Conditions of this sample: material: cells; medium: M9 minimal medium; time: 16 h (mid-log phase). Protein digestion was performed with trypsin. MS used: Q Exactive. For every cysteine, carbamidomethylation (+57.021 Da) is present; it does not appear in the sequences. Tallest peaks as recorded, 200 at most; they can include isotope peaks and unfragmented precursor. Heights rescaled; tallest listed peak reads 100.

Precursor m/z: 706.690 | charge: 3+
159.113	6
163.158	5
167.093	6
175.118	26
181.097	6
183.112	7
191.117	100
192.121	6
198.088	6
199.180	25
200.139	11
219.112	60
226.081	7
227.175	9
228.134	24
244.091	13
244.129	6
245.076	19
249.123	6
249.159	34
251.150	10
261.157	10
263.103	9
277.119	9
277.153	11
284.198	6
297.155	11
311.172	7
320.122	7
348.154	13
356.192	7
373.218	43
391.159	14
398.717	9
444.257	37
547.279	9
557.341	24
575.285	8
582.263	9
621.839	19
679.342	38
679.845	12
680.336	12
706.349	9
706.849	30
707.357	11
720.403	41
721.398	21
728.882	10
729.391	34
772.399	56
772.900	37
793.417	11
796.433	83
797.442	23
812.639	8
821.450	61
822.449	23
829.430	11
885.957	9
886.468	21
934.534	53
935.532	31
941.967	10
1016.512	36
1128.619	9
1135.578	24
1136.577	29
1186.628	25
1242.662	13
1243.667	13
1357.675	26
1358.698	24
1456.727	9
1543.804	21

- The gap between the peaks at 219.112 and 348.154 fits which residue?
  The difference is 129.042, which corresponds to glutamate (E), residue mass 129.043.

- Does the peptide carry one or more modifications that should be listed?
  No modification to report.

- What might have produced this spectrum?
  1. AFENLSVDGGGHLTYLAPTR (confidence 0.99)

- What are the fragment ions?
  {"175.12": "y1+", "373.22": "y3+", "444.26": "y4+", "557.34": "y5+", "720.40": "y6+", "821.45": "y7+", "934.53": "y8+", "1128.62": "y10+", "1242.66": "y12+", "621.84": "y12++", "1357.68": "y13+", "679.34": "y13++", "1456.73": "y14+", "728.88": "y14++", "1543.80": "y15+", "772.40": "y15++", "885.96": "y17++", "219.11": "b2+", "348.15": "b3+", "575.29": "b5+", "356.19": "y3-NH3+", "941.97": "y18-NH3++", "191.12": "a2+", "200.14": "int NL-CO", "226.08": "int EN-H2O", "228.13": "int NL", "244.09": "int EN", "249.12": "int FE-CO", "249.16": "int YL-CO", "251.15": "int HL", "277.12": "int FE", "277.15": "int YL", "391.16": "int FEN", "192.12": "a2+ isotope", "679.85": "y13++ isotope", "772.90": "y15++ isotope", "822.45": "y7+ isotope", "935.53": "y8+ isotope", "1243.67": "y12+ isotope"}

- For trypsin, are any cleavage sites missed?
  No site was missed.